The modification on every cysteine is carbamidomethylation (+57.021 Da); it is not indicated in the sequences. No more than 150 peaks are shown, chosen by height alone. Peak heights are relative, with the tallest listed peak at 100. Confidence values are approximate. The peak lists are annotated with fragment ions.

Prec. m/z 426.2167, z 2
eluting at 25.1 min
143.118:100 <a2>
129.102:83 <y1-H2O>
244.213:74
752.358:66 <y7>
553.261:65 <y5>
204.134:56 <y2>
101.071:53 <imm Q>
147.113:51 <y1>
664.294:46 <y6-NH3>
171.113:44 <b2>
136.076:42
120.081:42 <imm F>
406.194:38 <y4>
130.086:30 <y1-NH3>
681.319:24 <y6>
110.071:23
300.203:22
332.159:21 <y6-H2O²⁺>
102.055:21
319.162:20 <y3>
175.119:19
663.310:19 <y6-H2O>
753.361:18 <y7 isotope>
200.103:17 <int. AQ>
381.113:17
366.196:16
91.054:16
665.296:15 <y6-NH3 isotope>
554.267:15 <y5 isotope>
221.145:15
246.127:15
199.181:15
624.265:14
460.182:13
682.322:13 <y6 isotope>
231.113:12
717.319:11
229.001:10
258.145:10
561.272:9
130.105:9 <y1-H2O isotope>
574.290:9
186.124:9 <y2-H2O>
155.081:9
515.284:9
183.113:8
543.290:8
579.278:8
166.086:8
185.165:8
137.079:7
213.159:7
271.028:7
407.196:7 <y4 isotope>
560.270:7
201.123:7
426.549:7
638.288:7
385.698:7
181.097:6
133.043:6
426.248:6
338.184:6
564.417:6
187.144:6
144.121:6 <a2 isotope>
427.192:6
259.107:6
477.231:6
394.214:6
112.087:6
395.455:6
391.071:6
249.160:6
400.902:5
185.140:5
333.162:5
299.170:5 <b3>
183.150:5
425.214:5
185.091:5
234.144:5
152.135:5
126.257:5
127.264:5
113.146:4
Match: VAQFSN(+0.98)GK
ID confidence: firm, 99%
Modifications: deamidation on N6
Molecular formula: C37H58N10O13
Error: +0.4 ppm
Share of listed intensity explained: 58%
Organism: Entamoeba histolytica
Observed mass: 850.419 Da

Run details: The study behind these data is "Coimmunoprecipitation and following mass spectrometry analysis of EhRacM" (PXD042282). Species of origin: Entamoeba histolytica HM-1:IMSS. Sample details: strain: HM-1:IMSS; material: trophozoites; genotype: empty vector (pEhEx-HA mock); treatment: DSP crosslinking; medium: BIS medium; extract: anti-HA co-immunoprecipitation eluate. The proteins were cleaved with trypsin. Note that the instrument was Orbitrap Fusion Lumos.